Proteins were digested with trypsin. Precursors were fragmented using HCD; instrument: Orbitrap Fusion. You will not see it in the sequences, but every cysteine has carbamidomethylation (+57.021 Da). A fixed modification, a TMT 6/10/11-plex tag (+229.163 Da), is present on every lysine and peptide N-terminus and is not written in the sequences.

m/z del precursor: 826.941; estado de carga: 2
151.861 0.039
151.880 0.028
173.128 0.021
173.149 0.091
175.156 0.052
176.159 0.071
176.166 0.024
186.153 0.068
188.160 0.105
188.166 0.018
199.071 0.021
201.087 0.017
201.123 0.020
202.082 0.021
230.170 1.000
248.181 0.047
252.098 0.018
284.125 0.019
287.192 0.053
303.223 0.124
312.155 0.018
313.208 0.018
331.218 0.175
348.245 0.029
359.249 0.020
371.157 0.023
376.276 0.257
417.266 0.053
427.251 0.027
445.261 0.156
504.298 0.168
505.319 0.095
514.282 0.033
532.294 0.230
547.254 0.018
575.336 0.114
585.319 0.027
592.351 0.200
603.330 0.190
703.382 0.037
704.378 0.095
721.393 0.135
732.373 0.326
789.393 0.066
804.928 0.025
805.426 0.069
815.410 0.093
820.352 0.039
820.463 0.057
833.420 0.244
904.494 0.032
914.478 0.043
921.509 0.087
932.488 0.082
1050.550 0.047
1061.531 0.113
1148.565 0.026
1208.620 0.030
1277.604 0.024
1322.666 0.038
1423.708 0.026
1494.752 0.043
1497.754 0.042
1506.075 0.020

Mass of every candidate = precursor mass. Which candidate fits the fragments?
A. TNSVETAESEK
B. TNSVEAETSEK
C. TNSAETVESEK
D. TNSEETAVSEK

Candidate C. Tally of matched b and y ions: 13 for A, 11 for B, 19 for C and 11 for D.

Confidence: 0.99
Fragment assignments: 173.128 is internal-TV-CO, 201.087 is internal-AE, 201.123 is internal-TV, 202.082 is internal-NS, 230.170 is whole tag, 303.223 is a1, 331.218 is b1, 359.249 is y1-NH3, 376.276 is y1, 417.266 is a2, 427.251 is b2-H2O, 445.261 is b2, 504.298 is a3, 505.319 is y2, 514.282 is b3-H2O, 532.294 is b3, 575.336 is a4, 585.319 is b4-H2O, 592.351 is y3, 603.330 is b4, 703.382 is y4-H2O, 704.378 is a5, 721.393 is y4, 732.373 is b5, 805.426 is a6, 815.410 is b6-H2O, 820.463 is y5, 833.420 is b6, 904.494 is a7, 914.478 is b7-H2O, 921.509 is y6, 932.488 is b7, 1050.550 is y7, 1061.531 is b8, 1148.565 is b9, 1208.620 is y9, 1277.604 is b10, 1322.666 is y10